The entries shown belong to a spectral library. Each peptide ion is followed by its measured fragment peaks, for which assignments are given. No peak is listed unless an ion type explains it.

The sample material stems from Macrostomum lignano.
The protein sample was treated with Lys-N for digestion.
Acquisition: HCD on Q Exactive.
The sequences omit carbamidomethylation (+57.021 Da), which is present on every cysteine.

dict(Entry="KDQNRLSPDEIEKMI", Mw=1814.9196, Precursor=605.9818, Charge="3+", peak_mz=np.array([102.056, 104.054, 132.102, 226.119, 244.129, 263.143, 342.130, 391.241, 421.728, 455.215, 519.256, 527.768, 583.777, 592.290, 600.304, 640.320, 648.832, 704.350, 704.843, 712.353, 713.353, 777.400, 824.439, 842.449, 1054.530, 1183.573, 1296.657, 1425.699]), RelativeIntensity=np.array([23, 100, 19, 11, 13, 52, 21, 11, 13, 8, 12, 31, 24, 72, 8, 9, 36, 9, 11, 11, 58, 19, 8, 15, 12, 24, 10, 14]), ion=["immonium E", "immonium M", "y1+", "b2-H2O+", "b2+", "y2+", "internal PDE", "y3+", "b7++", "internal PDEI", "b9-NH3++", "b9++", "b10-NH3++", "b10++", "p-NH3+++", "b11-NH3++", "b11++", "b12-H2O++", "b12-NH3++", "internal PDEIEK", "b12++", "b13++", "b7-H2O+", "b7+", "b9+", "b10+", "b11+", "b12+"])
Reliability: near certain, 99%

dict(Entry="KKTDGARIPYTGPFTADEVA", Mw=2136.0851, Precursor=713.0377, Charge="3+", peak_mz=np.array([102.056, 120.081, 129.103, 136.076, 155.082, 173.093, 187.072, 189.124, 211.145, 217.083, 245.077, 257.198, 288.119, 316.114, 473.273, 616.346, 644.855, 693.382, 766.917, 808.435, 817.441, 843.953, 844.455, 852.959, 853.463, 901.967, 910.472, 965.989, 974.994]), RelativeIntensity=np.array([63, 38, 100, 28, 11, 17, 22, 54, 10, 12, 60, 16, 28, 13, 13, 13, 50, 11, 58, 32, 30, 10, 12, 21, 34, 13, 64, 15, 67]), ion=["immonium E", "immonium F", "b2++", "immonium Y", "internal GP", "internal TA", "internal AD", "y2+", "internal IP", "internal TD", "internal DE", "b2+", "internal TAD", "internal ADE", "b4+", "b11++", "b12++", "b13++", "b14++", "b15-H2O++", "b15++", "b16-H2O++", "b16-H2O++ 13C", "b16++", "b16++ 13C", "b17-NH3++", "b17++", "b18-H2O++", "b18++"])
Reliability: near certain, 99%

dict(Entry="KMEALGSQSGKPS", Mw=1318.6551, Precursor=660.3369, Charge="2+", peak_mz=np.array([101.072, 101.108, 104.053, 185.093, 186.124, 201.088, 203.103, 216.098, 243.117, 260.143, 261.091, 273.120, 273.156, 331.198, 332.128, 360.152, 371.174, 388.219, 389.186, 401.216, 457.241, 460.223, 475.253, 545.313, 573.308, 586.283, 607.815, 630.328, 651.823, 690.342, 717.366, 747.365, 845.420, 860.448, 931.488, 932.454, 971.461, 989.475, 1060.530, 1100.550, 1117.569, 1191.569]), RelativeIntensity=np.array([3, 5, 2, 2, 17, 2, 100, 3, 2, 5, 2, 2, 9, 3, 5, 4, 4, 2, 4, 3, 2, 5, 3, 3, 10, 2, 3, 3, 2, 2, 4, 8, 5, 4, 4, 4, 3, 7, 7, 2, 15, 5]), ion=["immonium Q", "a1+", "immonium M", "y2-H2O+", "internal GK", "internal EA", "y2+", "internal SQ", "b2-NH3+", "b2+", "internal ME", "internal GSQ", "internal SGK", "y3+", "internal MEA", "internal GSQS", "b3-H2O+", "y4+", "b3+", "internal QSGK", "y5-H2O+", "b4+", "y5+", "a5+", "b5+", "y6-NH3+", "b12++", "b6+", "p-NH3++", "y7+", "b7+", "y8+", "b8+", "y9+", "y10+", "b9+", "b10-H2O+", "b10+", "y11+", "b11-NH3+", "b11+", "y12+"])
Reliability: near certain, 99%

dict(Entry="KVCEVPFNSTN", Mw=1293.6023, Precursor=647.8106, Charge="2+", peak_mz=np.array([102.056, 120.081, 133.043, 133.061, 200.176, 216.098, 217.083, 228.171, 234.109, 303.130, 357.188, 359.172, 388.203, 389.149, 446.204, 488.218, 517.245, 522.254, 588.318, 598.303, 599.291, 616.314, 662.279, 679.305, 832.440, 860.435, 974.476, 1043.500]), RelativeIntensity=np.array([10, 21, 9, 89, 8, 15, 20, 7, 45, 12, 8, 54, 7, 75, 18, 6, 15, 11, 46, 15, 6, 100, 16, 31, 8, 27, 8, 7]), ion=["immonium E", "immonium F", "immonium C(cam)", "y1+", "a2+", "y2-H2O+", "y2-NH3+", "b2+", "y2+", "y3-H2O+", "b6++", "internal PFN", "b3+", "internal VCE", "internal PFNS", "internal VCEV", "b4+", "b9-H2O++", "a5+", "b5-H2O+", "b5-NH3+", "b5+", "y6-NH3+", "y6+", "a7+", "b7+", "b8+", "b9-H2O+"])
Reliability: near certain, 99%